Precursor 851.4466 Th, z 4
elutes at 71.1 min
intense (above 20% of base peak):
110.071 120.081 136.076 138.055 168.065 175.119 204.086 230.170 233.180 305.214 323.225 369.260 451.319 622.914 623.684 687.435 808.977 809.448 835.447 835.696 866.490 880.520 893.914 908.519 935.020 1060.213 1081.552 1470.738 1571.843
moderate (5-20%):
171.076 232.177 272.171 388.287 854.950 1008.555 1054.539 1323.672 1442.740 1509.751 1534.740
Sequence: LVRPEVDVM[+15.9949]C[+57.0215]TAFHDNEETFLK[+304.2071]K[+304.2071] 0.90
PTMs: oxidation on M9, carbamidomethylation on C10, a TMTpro tag on K22 and a TMTpro tag on K23
Chemical formula: C138[13C]14H242N34[15N]4O45S2
Theoretical neutral mass: 3401.7609 Da
Share of listed intensity explained: 59%
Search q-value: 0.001
Protein: Albumin (ALB, P02768)
Residues: 139-161
Taxon: Homo sapiens
Ion assignments: 451.319 is y1 | 622.914 is y5 2+ | 687.435 is y6 2+ | 808.977 is y8 2+ | 866.490 is y9 2+ | 935.020 is y10 2+ | 623.684 is y10 3+ | 1008.555 is y11 2+ | 369.260 is b3 | 809.448 is b7 | 908.519 is b8 | 1534.740 is b13 | 893.914 is b15 2+ | 1323.672 is b12-CH4SO | 1470.738 is b13-CH4SO | 880.520 is a8 | 835.447 is precursor-CH4SO 4+ | 110.071 is H immonium | 120.081 is F immonium | 305.214 is cleaved tag | 835.696 is precursor-CH4SO 4+ 13C

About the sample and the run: Organism(s): Homo sapiens. Protease: trypsin. Fragmentation: HCD; instrument: Orbitrap Exploris 480.